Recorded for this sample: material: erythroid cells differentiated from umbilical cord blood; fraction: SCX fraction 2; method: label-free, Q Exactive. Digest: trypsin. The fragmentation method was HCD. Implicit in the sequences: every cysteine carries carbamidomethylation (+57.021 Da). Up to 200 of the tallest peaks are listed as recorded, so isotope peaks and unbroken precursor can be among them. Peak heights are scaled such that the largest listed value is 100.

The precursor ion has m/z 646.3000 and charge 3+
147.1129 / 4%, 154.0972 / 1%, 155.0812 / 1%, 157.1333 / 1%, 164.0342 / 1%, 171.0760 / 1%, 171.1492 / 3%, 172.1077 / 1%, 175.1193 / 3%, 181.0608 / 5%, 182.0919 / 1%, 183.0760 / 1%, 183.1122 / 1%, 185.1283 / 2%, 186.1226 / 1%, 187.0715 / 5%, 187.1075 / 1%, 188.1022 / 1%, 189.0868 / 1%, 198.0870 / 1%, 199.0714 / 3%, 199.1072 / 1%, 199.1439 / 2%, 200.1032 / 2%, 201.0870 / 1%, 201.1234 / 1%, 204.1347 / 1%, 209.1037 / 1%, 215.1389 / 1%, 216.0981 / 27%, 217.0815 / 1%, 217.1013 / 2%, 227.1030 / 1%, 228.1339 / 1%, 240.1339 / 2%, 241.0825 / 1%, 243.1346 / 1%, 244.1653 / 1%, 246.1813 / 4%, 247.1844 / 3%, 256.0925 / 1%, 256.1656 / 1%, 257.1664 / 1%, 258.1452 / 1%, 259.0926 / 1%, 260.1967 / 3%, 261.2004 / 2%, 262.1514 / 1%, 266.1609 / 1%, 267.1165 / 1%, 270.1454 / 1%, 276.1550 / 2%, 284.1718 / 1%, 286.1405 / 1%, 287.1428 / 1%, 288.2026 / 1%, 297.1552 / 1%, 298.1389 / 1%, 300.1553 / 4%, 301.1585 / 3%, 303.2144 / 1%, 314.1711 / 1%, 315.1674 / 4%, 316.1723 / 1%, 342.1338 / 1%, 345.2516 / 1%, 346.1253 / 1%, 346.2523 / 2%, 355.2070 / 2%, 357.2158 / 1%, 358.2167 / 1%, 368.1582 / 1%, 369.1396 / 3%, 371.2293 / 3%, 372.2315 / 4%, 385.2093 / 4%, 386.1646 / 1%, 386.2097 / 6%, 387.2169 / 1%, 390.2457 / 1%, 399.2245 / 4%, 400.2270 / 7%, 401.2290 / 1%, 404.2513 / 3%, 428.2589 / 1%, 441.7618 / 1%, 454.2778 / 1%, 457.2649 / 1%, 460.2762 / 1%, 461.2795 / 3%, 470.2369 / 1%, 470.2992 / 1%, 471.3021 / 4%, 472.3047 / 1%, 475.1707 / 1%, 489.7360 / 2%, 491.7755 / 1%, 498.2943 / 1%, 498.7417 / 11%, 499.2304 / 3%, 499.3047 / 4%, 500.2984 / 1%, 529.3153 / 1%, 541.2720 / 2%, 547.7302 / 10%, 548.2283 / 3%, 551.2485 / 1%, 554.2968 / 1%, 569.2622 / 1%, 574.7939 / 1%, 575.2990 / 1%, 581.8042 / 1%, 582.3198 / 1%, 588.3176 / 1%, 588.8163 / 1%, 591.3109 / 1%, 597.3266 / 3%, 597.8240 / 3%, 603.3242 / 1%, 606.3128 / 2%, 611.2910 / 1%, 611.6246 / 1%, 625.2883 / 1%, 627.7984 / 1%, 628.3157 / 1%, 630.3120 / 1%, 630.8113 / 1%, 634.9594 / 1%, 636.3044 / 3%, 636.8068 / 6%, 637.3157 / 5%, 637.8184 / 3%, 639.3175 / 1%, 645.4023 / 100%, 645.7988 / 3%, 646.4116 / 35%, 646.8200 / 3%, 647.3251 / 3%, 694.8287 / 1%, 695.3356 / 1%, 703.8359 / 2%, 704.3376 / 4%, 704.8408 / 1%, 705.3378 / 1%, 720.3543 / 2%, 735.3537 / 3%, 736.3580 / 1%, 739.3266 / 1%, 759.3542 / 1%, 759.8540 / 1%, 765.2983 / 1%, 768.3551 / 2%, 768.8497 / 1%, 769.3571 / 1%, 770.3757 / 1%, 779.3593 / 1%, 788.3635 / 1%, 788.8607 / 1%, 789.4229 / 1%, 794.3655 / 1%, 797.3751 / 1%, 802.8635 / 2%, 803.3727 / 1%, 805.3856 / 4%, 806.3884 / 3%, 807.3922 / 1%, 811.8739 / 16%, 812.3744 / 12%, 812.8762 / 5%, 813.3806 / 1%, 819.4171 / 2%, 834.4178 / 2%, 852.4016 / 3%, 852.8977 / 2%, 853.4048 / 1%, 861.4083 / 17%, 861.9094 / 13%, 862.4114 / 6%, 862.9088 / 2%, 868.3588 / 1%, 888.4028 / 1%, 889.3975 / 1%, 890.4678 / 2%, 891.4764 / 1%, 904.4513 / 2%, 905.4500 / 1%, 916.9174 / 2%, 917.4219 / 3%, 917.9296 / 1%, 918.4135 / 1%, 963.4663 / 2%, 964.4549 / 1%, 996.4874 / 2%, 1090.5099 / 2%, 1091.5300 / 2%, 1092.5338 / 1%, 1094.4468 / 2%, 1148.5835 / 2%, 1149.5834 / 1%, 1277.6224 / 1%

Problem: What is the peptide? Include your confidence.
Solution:
1. SQVSEEEGKEVESDKEK [99%]

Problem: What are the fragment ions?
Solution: 216.0981 -> b(2), 861.4083 -> y(15)(2+), 811.8739 -> y(14)(2+), 861.9094 -> y(15)(2+) iso1, 812.3744 -> y(14)(2+) iso1, 862.4114 -> y(15)(2+) iso2, 812.8762 -> y(14)(2+) iso2, 315.1674 -> b(3), 147.1129 -> y(1), 199.0714 -> b(2)-17, 917.4219 -> y(16)-17(2+) iso1, 404.2513 -> y(3), 735.3537 -> y(6), 852.4016 -> y(15)-18(2+), 217.1013 -> b(2) iso1, 963.4663 -> y(8), 703.8359 -> y(12)(2+), 606.3128 -> y(5), 852.8977 -> y(15)-18(2+) iso1, 862.9088 -> y(15)(2+) iso3, 276.1550 -> y(2), 834.4178 -> y(7), 1148.5835 -> y(10), 916.9174 -> y(16)-17(2+), 802.8635 -> y(14)-18(2+), 768.3551 -> y(13)(2+), 694.8287 -> y(12)-18(2+), 258.1452 -> y(2)-18, 298.1389 -> b(3)-17, 768.8497 -> y(13)(2+) iso1, 346.1253 -> int(SEE), 759.3542 -> y(13)-18(2+), 198.0870 -> b(2)-18, 853.4048 -> y(15)-18(2+) iso2, 917.9296 -> y(16)-17(2+) iso2, 1149.5834 -> y(10) iso1, 813.3806 -> y(14)(2+) iso3, 574.7939 -> y(10)(2+), 639.3175 -> y(11)(2+), 575.2990 -> y(10)(2+) iso1, 188.1022 -> a(2), 769.3571 -> y(13)(2+) iso2, 1277.6224 -> y(11), 630.3120 -> y(11)-18(2+), 759.8540 -> y(13)-18(2+) iso1, 475.1707 -> int(SEEE), 736.3580 -> y(6) iso1, 297.1552 -> b(3)-18, 357.2158 -> int(KEV), 316.1723 -> b(3) iso1, 630.8113 -> y(11)-18(2+) iso1, 695.3356 -> y(12)-18(2+) iso1

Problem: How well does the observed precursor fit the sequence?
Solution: The error is -6.6 ppm, given a calculated m/z of 646.3042.

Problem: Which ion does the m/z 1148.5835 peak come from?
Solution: The peak at m/z 1148.5835 is the ion y(10), which here means the last 10 residues (GKEVESDKEK), charge 1+.

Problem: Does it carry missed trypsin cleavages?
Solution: Cleavage did not occur after K9 and K15; the total is 2.